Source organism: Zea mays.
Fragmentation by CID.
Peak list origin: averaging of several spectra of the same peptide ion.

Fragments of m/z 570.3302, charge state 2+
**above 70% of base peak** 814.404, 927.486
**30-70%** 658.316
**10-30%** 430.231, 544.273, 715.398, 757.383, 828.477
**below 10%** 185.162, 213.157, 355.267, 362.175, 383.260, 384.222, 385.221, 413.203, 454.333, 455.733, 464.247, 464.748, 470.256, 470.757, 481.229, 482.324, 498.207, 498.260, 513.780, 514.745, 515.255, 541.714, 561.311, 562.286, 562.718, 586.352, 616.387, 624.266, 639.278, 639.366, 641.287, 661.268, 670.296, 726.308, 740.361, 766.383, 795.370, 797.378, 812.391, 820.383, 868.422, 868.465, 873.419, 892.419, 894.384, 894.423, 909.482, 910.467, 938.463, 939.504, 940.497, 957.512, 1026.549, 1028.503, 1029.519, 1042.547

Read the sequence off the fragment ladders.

With m/z 570.3302 and charge 2+, the precursor has a neutral mass of 1138.646 Da.

Stepping through the y ions from the C-terminus, beginning from water plus a proton (19.018):
y ion 430.231: +411.213 = a stretch that the mass alone does not identify
y ion 544.273: +114.042 = N
y ion 658.316: +114.043 = N
y ion 757.383: +99.067 = V
y ion 814.404: +57.021 = G
y ion 927.486: +113.082 = L/I
y ion 1026.549: +99.063 = V
From the last y ion to the whole peptide (MH+): 113.10 = L/I

b series, N-terminal residue first, counted from a proton (1.007):
b2 213.157: +212.150 = maybe L/I + V; order not shown
b4 383.260: +170.103 = maybe A + V, or G + L/I; order not shown
b5 482.324: +99.064 = V

Result: LVLGVNN(411.213 Da), incomplete where a mass is shown. Any L could be I.

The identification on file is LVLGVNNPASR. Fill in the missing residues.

411.213 = PASR (calculated 411.223)
Calculated mass 1138.646 Da; observed 1138.646 Da.

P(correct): 99%
Peak annotations: {"185.162": "a2", "213.157": "b2", "355.267": "a4", "383.260": "b4", "384.222": "LGVN internal", "413.203": "y4-NH3", "430.231": "y4", "454.333": "a5", "455.733": "y9-NH3 2+", "464.247": "y9 2+", "464.748": "y9 2+ isotope", "482.324": "b5", "513.780": "y10 2+", "544.273": "y5", "561.311": "prec-H2O 2+", "641.287": "y6-NH3", "658.316": "y6", "740.361": "y7-NH3", "757.383": "y7", "797.378": "y8-NH3", "814.404": "y8", "909.482": "y9-H2O", "910.467": "y9-NH3", "927.486": "y9", "1026.549": "y10"}